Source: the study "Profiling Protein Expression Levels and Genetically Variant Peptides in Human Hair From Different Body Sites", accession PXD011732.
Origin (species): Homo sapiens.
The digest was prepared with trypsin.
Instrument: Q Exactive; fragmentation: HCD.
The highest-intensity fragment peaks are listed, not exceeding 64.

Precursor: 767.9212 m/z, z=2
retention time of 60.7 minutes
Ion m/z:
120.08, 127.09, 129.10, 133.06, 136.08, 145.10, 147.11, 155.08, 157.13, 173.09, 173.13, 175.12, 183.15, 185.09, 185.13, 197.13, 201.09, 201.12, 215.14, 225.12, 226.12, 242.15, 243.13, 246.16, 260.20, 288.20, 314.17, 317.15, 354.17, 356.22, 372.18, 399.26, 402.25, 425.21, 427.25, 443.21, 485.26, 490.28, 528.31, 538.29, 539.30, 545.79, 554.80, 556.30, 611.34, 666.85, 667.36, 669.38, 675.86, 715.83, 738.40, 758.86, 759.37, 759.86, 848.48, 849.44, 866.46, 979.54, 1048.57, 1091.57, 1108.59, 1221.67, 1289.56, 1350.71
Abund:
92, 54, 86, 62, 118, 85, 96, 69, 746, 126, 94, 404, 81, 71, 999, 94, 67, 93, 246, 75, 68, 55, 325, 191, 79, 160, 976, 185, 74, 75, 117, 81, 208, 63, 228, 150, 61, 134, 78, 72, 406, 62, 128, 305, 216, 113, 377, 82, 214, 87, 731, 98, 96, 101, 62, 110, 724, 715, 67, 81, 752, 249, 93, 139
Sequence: ALEIELQAQHNLR
Estimated confidence: 99%
Modifications: none | Monoisotopic mass: 1533.8263 Da | Matched intensity: 79% | Bonds covered: 11 of 12 | Precursor neutral mass: 1533.828 Da | Residues the ladder does not order: A1-L2
Annotation: {"157.13": "a2", "175.12": "y1", "185.13": "b2", "215.14": "LE-CO internal", "225.12": "LE-H2O internal", "242.15": "LQ internal", "243.13": "LE internal", "288.20": "y2", "314.17": "b3", "354.17": "EIE-H2O internal", "356.22": "LEI internal", "372.18": "EIE internal", "399.26": "a4", "402.25": "y3", "427.25": "b4", "485.26": "LEIE internal", "490.28": "y8^2+", "528.31": "a5", "538.29": "b5-H2O", "539.30": "y4", "545.79": "y9-H2O^2+", "554.80": "y9^2+", "556.30": "b5", "611.34": "y10^2+", "666.85": "y11-H2O^2+", "667.36": "y5", "669.38": "b6", "675.86": "y11^2+", "738.40": "y6", "849.44": "y7-NH3", "866.46": "y7", "979.54": "y8", "1108.59": "y9", "1221.67": "y10", "1350.71": "y11"}